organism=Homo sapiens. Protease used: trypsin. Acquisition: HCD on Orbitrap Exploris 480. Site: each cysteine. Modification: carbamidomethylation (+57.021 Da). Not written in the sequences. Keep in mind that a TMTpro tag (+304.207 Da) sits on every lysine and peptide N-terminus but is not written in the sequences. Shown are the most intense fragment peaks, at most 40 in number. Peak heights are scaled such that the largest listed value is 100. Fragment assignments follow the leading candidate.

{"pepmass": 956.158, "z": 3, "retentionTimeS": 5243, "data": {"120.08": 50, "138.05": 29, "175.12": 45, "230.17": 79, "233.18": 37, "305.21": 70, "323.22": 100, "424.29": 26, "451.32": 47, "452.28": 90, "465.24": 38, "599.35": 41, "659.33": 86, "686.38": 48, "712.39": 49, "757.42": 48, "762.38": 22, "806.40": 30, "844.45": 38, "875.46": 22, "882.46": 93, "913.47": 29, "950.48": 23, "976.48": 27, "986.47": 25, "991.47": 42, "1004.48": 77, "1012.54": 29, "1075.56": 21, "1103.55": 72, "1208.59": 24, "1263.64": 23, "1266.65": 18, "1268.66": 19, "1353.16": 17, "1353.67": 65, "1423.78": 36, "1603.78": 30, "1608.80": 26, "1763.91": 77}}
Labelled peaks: y(1) at 175.12; y(5) at 659.33; y(6) at 806.40; y(8) at 991.47; y(9) at 1423.78; y(9)^2+ at 712.39; y(13) at 1763.91; y(13)^2+ at 882.46; b(1) at 452.28; b(2) at 599.35; b(3) at 686.38; b(4) at 757.42; b(5) at 844.45; b(6) at 1004.48; b(7) at 1103.55; b(6)-H2O at 986.47; a(1) at 424.29; a(6) at 976.48; a(7) at 1075.56; prec-NH3^3+ at 950.48; immonium F at 120.08; tag ion at 305.21
Peptide call: FFSASCVPGADKGQFPNLCR (99%)
Mods: only the fixed ones
Intensity explained: 63%
Cleavages seen: 12 of 19
Protein match: Lactotransferrin (LTF, P02788)
Position in protein: 171-190
Taxon: Homo sapiens
Measured neutral mass: 2865.452 Da